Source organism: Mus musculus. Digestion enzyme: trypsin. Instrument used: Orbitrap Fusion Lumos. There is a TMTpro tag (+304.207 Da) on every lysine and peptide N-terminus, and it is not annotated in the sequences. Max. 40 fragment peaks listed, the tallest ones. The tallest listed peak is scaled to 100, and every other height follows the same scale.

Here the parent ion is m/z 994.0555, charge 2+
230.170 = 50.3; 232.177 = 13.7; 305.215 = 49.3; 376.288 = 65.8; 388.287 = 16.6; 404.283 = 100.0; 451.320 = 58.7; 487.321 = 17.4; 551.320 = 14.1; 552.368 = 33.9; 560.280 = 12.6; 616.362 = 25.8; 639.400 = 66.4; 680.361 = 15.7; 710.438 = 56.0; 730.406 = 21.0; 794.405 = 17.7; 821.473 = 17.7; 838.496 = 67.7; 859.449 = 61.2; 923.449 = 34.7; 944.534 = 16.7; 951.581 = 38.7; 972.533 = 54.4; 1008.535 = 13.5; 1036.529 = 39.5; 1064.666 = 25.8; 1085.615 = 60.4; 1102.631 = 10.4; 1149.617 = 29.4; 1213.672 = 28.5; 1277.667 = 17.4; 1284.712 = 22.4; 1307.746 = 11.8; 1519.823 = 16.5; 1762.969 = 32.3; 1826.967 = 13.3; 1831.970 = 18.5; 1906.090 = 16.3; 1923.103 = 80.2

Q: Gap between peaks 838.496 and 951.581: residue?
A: Difference 113.085, in line with leucine or isoleucine (L/I) (residue mass 113.084).

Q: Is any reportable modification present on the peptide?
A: Yes, as follows: oxidation on M2.

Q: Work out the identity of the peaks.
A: {"451.320": "y1", "552.368": "y2", "639.400": "y3", "710.438": "y4", "838.496": "y5", "951.581": "y6", "1064.666": "y7", "1307.746": "y9", "404.283": "b1", "551.320": "b2", "680.361": "b3", "794.405": "b4", "923.449": "b5", "1036.529": "b6", "1149.617": "b7", "1277.667": "b8", "821.473": "y5-NH3", "1519.823": "y11-CH4SO", "487.321": "b2-CH4SO", "616.362": "b3-CH4SO", "730.406": "b4-CH4SO", "859.449": "b5-CH4SO", "972.533": "b6-CH4SO", "1085.615": "b7-CH4SO", "1213.672": "b8-CH4SO", "1284.712": "b9-CH4SO", "376.288": "a1", "1008.535": "a6", "305.215": "tag ion"}

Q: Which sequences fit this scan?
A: VM[+15.9949]ENELIQASTK
Reliability: high, 99%

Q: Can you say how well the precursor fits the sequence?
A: m/z (calc) = 994.0549; error = +0.6 ppm.

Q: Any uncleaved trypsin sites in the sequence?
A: None were missed.

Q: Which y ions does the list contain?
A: y1, y2, y3, y4, y5, y6, y7 and y9.